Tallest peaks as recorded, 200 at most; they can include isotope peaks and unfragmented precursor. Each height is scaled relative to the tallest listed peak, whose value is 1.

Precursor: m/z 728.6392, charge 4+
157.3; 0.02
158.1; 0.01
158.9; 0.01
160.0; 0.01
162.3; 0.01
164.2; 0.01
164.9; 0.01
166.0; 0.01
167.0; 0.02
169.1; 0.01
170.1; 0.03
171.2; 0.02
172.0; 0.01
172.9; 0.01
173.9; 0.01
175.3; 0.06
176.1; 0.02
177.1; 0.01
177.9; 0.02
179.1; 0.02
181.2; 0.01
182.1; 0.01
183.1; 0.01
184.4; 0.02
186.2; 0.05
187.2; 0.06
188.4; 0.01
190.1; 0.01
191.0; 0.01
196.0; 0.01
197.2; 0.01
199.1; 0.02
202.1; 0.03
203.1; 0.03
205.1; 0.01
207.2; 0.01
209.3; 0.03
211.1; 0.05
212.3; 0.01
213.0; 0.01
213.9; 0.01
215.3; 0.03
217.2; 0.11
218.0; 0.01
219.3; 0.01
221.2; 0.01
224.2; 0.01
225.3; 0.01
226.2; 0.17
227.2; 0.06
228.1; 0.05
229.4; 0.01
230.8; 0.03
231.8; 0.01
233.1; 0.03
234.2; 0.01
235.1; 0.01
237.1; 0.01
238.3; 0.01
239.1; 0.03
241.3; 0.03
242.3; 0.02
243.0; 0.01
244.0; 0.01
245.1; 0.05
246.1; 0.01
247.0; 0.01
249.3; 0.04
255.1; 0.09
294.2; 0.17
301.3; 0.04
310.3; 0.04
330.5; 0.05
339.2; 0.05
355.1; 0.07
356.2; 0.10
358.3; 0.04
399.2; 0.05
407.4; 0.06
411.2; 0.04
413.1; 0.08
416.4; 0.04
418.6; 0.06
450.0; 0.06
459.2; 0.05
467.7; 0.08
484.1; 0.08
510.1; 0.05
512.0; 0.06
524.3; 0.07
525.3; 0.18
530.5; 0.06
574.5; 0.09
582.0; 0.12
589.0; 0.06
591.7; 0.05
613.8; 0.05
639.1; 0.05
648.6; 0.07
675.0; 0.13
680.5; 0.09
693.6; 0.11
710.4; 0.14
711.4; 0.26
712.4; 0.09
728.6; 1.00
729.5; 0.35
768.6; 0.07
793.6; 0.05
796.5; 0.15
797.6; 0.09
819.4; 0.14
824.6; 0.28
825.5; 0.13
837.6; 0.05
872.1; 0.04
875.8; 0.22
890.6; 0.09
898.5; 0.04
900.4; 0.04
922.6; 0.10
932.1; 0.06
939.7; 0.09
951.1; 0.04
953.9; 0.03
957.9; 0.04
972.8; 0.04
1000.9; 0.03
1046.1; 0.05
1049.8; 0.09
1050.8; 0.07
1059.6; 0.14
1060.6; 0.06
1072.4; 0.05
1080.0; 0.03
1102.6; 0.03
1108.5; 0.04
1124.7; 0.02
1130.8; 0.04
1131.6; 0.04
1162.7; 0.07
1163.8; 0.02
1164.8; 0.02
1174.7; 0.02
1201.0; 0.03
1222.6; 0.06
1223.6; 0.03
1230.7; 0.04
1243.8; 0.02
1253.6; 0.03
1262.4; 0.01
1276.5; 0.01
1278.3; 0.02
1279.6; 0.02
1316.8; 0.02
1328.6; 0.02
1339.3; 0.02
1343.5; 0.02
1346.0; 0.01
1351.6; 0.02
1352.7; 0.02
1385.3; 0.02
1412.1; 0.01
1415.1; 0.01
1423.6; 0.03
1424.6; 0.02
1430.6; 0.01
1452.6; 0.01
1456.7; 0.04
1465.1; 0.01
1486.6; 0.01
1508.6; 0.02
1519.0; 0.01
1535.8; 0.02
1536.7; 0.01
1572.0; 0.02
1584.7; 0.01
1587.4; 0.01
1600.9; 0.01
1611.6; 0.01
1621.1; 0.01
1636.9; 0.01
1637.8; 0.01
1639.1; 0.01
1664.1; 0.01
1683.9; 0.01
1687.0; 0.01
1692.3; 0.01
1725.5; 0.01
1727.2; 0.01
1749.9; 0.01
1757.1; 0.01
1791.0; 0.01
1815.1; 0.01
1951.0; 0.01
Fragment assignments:
m/z 217.2: a2
m/z 245.1: b2
m/z 294.2: y2
m/z 356.2: b6^2+
m/z 407.4: y3
m/z 413.1: b7^2+
m/z 525.3: b9^2+
m/z 530.5: y8^2+
m/z 582.0: b10^2+
m/z 693.6: b6-H2O
m/z 711.4: b6
m/z 712.4: b6 iso1
m/z 768.6: y12^2+
m/z 793.6: y6
m/z 819.4: y13^2+
m/z 824.6: b7
m/z 825.5: b7 iso1
m/z 875.8: y14^2+
m/z 922.6: y7
m/z 932.1: y15^2+
m/z 1049.8: b9
m/z 1050.8: b9 iso1
m/z 1059.6: y8
m/z 1060.6: y8 iso1
m/z 1162.7: b10
m/z 1163.8: b10 iso1
m/z 1222.6: y9
m/z 1223.6: y9 iso1
m/z 1253.6: b21^2+
m/z 1351.6: y10
m/z 1535.8: y12
m/z 1536.7: y12 iso1
m/z 1636.9: y13
m/z 1637.8: y13 iso1
m/z 1749.9: y14
Putative IDs:
  PFVRPNLPQLLTLAEYHEQEEIFK	99%
Monoisotopic mass: 2910.5280 Da | Error: -0.1 ppm | Share of listed intensity explained: 33% | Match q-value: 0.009 | From protein: Serine/threonine-protein kinase tousled-like 1 (TLK1, Q9UKI8) | Position in protein: 381-404 | Taxon: Homo sapiens | Neutral mass: 2910.528 Da | Peptide ends: one end was not made by the enzyme | Residues whose order the peaks leave open: P1-F2, V3-N6, P8-Q9, L13-A14, Q19-E21, F23-K24

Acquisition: Origin (species): Homo sapiens. Conditions of this sample: strain: HEK293T; material: cells; treatment: tandem affinity purification with SFB-TLK1 bait; extract: streptavidin and S-protein affinity purified complexes. Digested with trypsin. Mass spectrometer: Orbitrap Fusion Lumos. Fragment tolerance: 0.5 m/z.